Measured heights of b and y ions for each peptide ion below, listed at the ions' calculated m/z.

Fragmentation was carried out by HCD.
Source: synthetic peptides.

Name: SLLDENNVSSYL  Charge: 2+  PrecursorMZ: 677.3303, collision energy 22
132.102 / 48 = y1
201.123 / 31 = b2
295.165 / 100 = y2
314.207 / 13 = b3
382.197 / 25 = y3
469.229 / 49 = y4
558.277 / 12 = b5
568.298 / 15 = y5
786.363 / 21 = b7
796.384 / 16 = y7
885.431 / 69 = b8
972.463 / 21 = b9
1059.495 / 52 = b10
1222.559 / 15 = b11

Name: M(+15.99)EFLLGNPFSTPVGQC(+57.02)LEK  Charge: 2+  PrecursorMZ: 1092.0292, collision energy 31
147.113 / 4 = y1
276.155 / 4 = y2
277.085 / 49 = b2
389.239 / 3 = y3
424.154 / 100 = b3
537.238 / 34 = b4
549.270 / 17 = y4
650.322 / 9 = b5
677.329 / 6 = y5
681.840 / 3 = y12^2
707.343 / 6 = b6
734.350 / 39 = y6
821.386 / 10 = b7
823.914 / 2 = y15^2
833.419 / 2 = y7
930.471 / 95 = y8
1031.519 / 23 = y9
1065.507 / 2 = b9
1118.551 / 23 = y10
1265.620 / 8 = y11
1362.672 / 96 = y12
1476.715 / 11 = y13
1533.737 / 33 = y14
1646.821 / 14 = y15
1759.905 / 4 = y16

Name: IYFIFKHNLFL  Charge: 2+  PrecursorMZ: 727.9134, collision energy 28
277.155 / 100 = b2
279.170 / 40 = y2
424.223 / 59 = b3
516.305 / 8 = y8^2
532.290 / 35 = b8^2
537.307 / 6 = b4
588.832 / 19 = b9^2
589.840 / 30 = y9^2
643.356 / 22 = y5
662.366 / 18 = b10^2
671.371 / 29 = y10^2
684.376 / 4 = b5
771.451 / 19 = y6
918.520 / 37 = y7
1031.604 / 18 = y8
1063.572 / 14 = b8
1176.656 / 13 = b9
1178.672 / 31 = y9
1341.735 / 6 = y10

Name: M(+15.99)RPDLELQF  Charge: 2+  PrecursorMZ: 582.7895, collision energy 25
166.086 / 24 = y1
294.145 / 16 = y2
304.144 / 4 = b2
315.157 / 1 = b5^2
379.679 / 18 = b6^2
407.229 / 4 = y3
436.221 / 24 = b7^2
500.250 / 18 = b8^2
516.224 / 4 = b4
536.271 / 1 = y4
629.308 / 12 = b5
758.350 / 100 = b6
861.435 / 2 = y7
871.434 / 57 = b7
999.493 / 22 = b8

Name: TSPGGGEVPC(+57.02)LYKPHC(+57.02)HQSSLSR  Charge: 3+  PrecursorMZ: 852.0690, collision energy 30
175.119 / 3 = y1
189.087 / 4 = b2
604.783 / 9 = y10^2
668.831 / 4 = y11^2
750.362 / 4 = y12^2
806.904 / 4 = y13^2
814.417 / 3 = y7
935.446 / 100 = y15^2
984.980 / 16 = y16^2
1078.012 / 4 = y18^2
1106.523 / 14 = y19^2
1135.034 / 26 = y20^2
1183.560 / 23 = y21^2
1208.559 / 18 = y10

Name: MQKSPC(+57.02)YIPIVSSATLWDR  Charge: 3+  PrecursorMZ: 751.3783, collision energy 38
175.119 / 93 = y1
260.106 / 11 = b2
381.201 / 11 = y6^2
388.201 / 11 = b3
475.233 / 13 = b4
476.225 / 18 = y3
589.309 / 11 = y4
690.357 / 31 = y5
732.317 / 10 = b6
848.426 / 32 = y7
895.380 / 17 = b7
935.458 / 80 = y8
1034.526 / 66 = y9
1147.611 / 13 = y10
1244.663 / 100 = y11

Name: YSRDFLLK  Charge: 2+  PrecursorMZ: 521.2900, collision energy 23
147.113 / 74 = y1
251.103 / 2 = b2
260.197 / 34 = y2
373.281 / 3 = y3
391.695 / 8 = b6^2
407.204 / 3 = b3
439.758 / 2 = y7^2
448.237 / 8 = b7^2
520.349 / 38 = y4
522.231 / 44 = b4
669.299 / 6 = b5
782.383 / 58 = b6
895.467 / 100 = b7

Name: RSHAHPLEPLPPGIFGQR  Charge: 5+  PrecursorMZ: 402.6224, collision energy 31
175.119 / 38 = y1
254.137 / 11 = y4^2
295.151 / 32 = b5^2
303.178 / 8 = y2
310.163 / 6 = b8^3
342.514 / 7 = b9^3
343.678 / 13 = b6^2
360.199 / 74 = y3
381.199 / 2 = b3
387.716 / 14 = y7^2
400.220 / 29 = b7^2
436.243 / 17 = y8^2
452.236 / 14 = b4
464.741 / 100 = b8^2
507.267 / 76 = y4
513.267 / 66 = b9^2
569.809 / 32 = b10^2
589.295 / 75 = b5
618.332 / 2 = y17^3
618.336 / 2 = b11^2
620.352 / 5 = y5
677.373 / 25 = y6
695.373 / 1 = b13^2
774.426 / 24 = y7
799.432 / 4 = b7
871.478 / 2 = y8
928.475 / 10 = b8
1138.612 / 7 = b10

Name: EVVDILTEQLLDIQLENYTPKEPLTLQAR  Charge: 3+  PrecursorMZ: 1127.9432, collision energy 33
175.119 / 28 = y1
229.118 / 98 = b2
246.156 / 12 = y2
328.187 / 35 = b3
374.215 / 14 = y3
443.214 / 82 = b4
487.299 / 13 = y4
528.314 / 26 = y9^2
556.298 / 56 = b5
576.840 / 7 = y10^2
588.346 / 13 = y5
627.364 / 7 = y11^2
669.382 / 9 = b6
765.917 / 8 = y13^2
770.429 / 9 = b7
798.483 / 100 = y7
830.439 / 6 = y14^2
886.981 / 9 = y15^2
899.472 / 5 = b8
927.526 / 28 = y8
951.010 / 12 = y16^2
1007.552 / 21 = y17^2
1027.531 / 6 = b9
1065.066 / 17 = y18^2
1121.608 / 20 = y19^2
1140.615 / 5 = b10
1152.674 / 93 = y10
1178.150 / 12 = y20^2
1253.721 / 34 = y11
1306.700 / 9 = y22^2
1357.224 / 13 = y23^2
1413.766 / 10 = y24^2
1416.785 / 17 = y12
1530.828 / 22 = y13
1659.870 / 14 = y14
1772.954 / 12 = y15

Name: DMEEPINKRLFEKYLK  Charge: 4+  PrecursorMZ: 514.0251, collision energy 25
147.113 / 2 = y1
247.075 / 12 = b2
376.117 / 3 = b3
423.260 / 1 = y3
446.935 / 1 = y10^3
505.160 / 1 = b4
516.980 / 17 = y12^3
559.994 / 11 = y13^3
603.009 / 100 = y14^3
612.877 / 1 = y9^2
636.329 / 1 = b15^3
646.689 / 4 = y15^3
669.898 / 2 = y10^2
774.967 / 9 = y12^2